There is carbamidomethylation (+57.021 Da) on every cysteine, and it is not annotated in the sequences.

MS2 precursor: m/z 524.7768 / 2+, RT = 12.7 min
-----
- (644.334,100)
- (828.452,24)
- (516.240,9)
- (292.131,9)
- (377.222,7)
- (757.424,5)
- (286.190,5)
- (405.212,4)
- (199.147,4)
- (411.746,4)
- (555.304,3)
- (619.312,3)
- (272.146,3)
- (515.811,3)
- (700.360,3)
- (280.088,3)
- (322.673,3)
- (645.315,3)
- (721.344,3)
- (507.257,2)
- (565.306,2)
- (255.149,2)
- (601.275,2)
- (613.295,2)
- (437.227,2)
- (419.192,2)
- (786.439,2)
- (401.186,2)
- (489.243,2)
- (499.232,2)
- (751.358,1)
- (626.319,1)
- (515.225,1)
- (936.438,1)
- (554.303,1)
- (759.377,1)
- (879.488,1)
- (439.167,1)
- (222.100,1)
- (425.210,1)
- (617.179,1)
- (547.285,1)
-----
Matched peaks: 547.285 (y4); 644.334 (y5); 322.673 (y5(2+)); 757.424 (y6); 828.452 (y7); 292.131 (b3); 405.212 (b4); 286.190 (y2-NH3); 626.319 (y5-H2O); 613.295 (b6-H2O); 377.222 (a4)
Leading candidate: GYAIPEDRK
Assignment confidence: firm, 99%
PTMs: none
Elemental formula: C46H73N13O15
Theoretical neutral mass: 1047.5349 Da
Mass error: +3.9 ppm
Explained intensity: 69%
Bond coverage: 4 of 8
From protein: Mitochondrial NADH:ubiquinone oxidoreductase 10 kDa subunit (CHLRE_13g571150v5, Q6QAY2)
Location: 69-77
Organism: Chlamydomonas reinhardtii
Residues the ladder does not order: G1-Y2, E6-K9

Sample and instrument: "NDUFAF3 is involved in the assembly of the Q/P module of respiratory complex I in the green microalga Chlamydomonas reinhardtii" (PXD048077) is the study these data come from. Origin (species): Chlamydomonas reinhardtii. Peptides were generated by digestion with trypsin. Acquisition was done on Q Exactive.